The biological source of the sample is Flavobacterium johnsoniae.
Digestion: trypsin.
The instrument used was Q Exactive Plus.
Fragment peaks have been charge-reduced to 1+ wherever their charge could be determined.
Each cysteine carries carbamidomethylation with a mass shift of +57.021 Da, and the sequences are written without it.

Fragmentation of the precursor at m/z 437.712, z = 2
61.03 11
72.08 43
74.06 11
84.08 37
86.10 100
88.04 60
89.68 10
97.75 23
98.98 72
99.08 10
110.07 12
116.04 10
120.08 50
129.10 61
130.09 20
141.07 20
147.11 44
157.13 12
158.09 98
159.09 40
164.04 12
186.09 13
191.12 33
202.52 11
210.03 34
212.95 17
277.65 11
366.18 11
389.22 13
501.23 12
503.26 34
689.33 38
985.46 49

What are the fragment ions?
- 147.11: y1 +K
- 389.22: y4 +ANG
- 503.26: y5 +N
- 689.33: y6 +W
- 186.09: b2 +NA
- 129.10: y1-H2O
- 130.09: y1-NH3
- 158.09: a2
- 84.08: immonium K-NH3
- 159.09: immonium W

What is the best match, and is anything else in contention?
NAWNANGK, probability 0.99

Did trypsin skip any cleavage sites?
Count: 0.

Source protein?
Iron complex outermembrane recepter protein (SAMN05444388_11291, A0A1M5TY00), residues 421 to 428.

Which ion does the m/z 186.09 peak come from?
The ion observed at m/z 186.09 is b2. It represents the first 2 residues (NA), charge 1+.